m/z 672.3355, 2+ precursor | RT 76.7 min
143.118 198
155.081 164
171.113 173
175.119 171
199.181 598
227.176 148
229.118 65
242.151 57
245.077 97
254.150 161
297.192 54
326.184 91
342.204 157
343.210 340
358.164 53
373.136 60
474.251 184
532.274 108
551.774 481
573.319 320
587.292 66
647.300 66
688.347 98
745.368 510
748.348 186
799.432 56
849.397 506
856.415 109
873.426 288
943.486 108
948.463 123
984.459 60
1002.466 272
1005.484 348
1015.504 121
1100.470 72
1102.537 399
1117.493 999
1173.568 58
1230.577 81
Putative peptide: IIDEQGDVMPAR - 0.99
Modifications: none | Theoretical neutral mass: 1342.6551 Da | Explained intensity: 57% | Bond coverage: 10 of 11 | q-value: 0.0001 | Protein match: Putative ligase Rv1013 (pks16, O05598) | Location: 373-384 | Taxon: Mycobacterium tuberculosis | Residues the ladder does not order: P10-A11
Annotation:
143.118 198 unassigned
155.081 164 unassigned
171.113 173 unassigned
175.119 171 y1
199.181 598 a2
227.176 148 b2
229.118 65 int ID
242.151 57 unassigned
245.077 97 int DE
254.150 161 unassigned
297.192 54 unassigned
326.184 91 y3-NH3
342.204 157 b3
343.210 340 y3
358.164 53 int IDE
373.136 60 int DEQ
474.251 184 y4
532.274 108 unassigned
551.774 481 unassigned
573.319 320 y5
587.292 66 unassigned
647.300 66 unassigned
688.347 98 y6
745.368 510 y7
748.348 186 unassigned
799.432 56 unassigned
849.397 506 unassigned
856.415 109 unassigned
873.426 288 y8
943.486 108 unassigned
948.463 123 unassigned
984.459 60 y9-H2O
1002.466 272 y9
1005.484 348 unassigned
1015.504 121 unassigned
1100.470 72 y10-NH3
1102.537 399 unassigned
1117.493 999 y10
1173.568 58 unassigned
1230.577 81 y11
Another precursor seems to contribute: AVAPGVTTDELDR, 2+, precursor 672.35. Ions: b2 171.113, b3 242.151, y4 532.274, y5 647.300, y6 748.348, y7 849.397, y8 948.463, y9 1005.484, y10 1102.537

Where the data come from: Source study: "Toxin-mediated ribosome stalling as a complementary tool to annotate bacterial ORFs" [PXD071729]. Sample species: Mycobacterium tuberculosis H37Rv. Peptides were generated by digestion with trypsin. The data come from Orbitrap Eclipse.